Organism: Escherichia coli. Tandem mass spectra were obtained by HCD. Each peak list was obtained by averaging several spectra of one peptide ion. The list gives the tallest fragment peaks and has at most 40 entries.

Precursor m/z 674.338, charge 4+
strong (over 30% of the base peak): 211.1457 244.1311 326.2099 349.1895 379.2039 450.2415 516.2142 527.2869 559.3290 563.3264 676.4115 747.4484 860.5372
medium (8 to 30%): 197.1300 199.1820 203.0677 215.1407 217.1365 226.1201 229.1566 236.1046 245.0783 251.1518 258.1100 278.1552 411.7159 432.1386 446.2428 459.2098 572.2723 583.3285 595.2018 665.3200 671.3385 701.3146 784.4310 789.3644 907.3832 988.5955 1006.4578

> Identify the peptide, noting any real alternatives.
SDNDYAQLVKDVNDEQLALIATMK
Match probability: 0.99

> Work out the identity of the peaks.
mz,ion
203.0677,b2
244.1311,KD internal
245.0783,DE internal
258.1100,EQ internal
278.1552,y2
379.2039,y3
432.1386,b4
450.2415,y4
563.3264,y5
595.2018,b5
676.4115,y6
747.4484,y7
789.3644,b14 2+
860.5372,y8
907.3832,b8
988.5955,y9
1006.4578,b9

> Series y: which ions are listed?
y2, y3, y4, y5, y6, y7, y8 and y9.